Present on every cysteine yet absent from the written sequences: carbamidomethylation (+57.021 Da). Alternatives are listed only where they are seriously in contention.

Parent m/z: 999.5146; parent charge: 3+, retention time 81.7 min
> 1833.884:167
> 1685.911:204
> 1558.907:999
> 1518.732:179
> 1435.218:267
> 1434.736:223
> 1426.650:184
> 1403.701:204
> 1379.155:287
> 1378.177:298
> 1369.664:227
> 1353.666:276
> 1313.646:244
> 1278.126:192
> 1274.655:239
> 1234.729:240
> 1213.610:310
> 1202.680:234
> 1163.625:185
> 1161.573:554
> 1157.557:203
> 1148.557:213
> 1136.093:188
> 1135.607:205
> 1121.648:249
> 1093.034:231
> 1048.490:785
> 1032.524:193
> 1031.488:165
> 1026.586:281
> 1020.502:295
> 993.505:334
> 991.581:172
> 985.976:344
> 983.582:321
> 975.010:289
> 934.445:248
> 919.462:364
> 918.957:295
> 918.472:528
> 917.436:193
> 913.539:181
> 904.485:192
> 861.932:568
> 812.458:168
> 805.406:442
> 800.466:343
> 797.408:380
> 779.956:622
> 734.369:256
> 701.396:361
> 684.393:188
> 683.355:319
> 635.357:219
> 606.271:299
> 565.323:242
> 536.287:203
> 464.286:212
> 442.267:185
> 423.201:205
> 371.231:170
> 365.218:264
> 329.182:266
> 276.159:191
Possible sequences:
1. KLEAELQTLHSDLDELLNEAKNSEEK: high, 90%
PTMs: none | Calculated monoisotopic mass: 2995.4986 Da | Mass error: +7.8 ppm | Share of listed intensity explained: 53% | Bond coverage: 19 of 25
Explained peaks: y2 (276.159) | y5 (606.271) | y6 (734.369) | y7 (805.406) | y8 (934.445) | y9 (1048.490) | y10 (1161.573) | y11 (1274.655) | y12 (1403.701) | y13 (1518.732) | y16 (1833.884) | y16^2+ (917.436) | y17^2+ (985.976) | y19^2+ (1093.034) | y21^2+ (1213.610) | y22^2+ (1278.126) | y23^2+ (1313.646) | y24^2+ (1378.177) | b3 (371.231) | b4 (442.267) | b6 (684.393) | b7 (812.458) | b9 (1026.586) | b10 (1163.625) | b12^2+ (683.355) | b14^2+ (797.408) | b15^2+ (861.932) | b16^2+ (918.472) | b17^2+ (975.010) | y20-17^2+ (1148.557) | y24-17^2+ (1369.664) | parent-18^3+ (993.505) | internal EAK (329.182)

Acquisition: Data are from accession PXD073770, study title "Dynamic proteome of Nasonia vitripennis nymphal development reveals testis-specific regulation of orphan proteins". The sample was taken from Nasonia vitripennis. The digestion used trypsin. Measured on Q Exactive HF.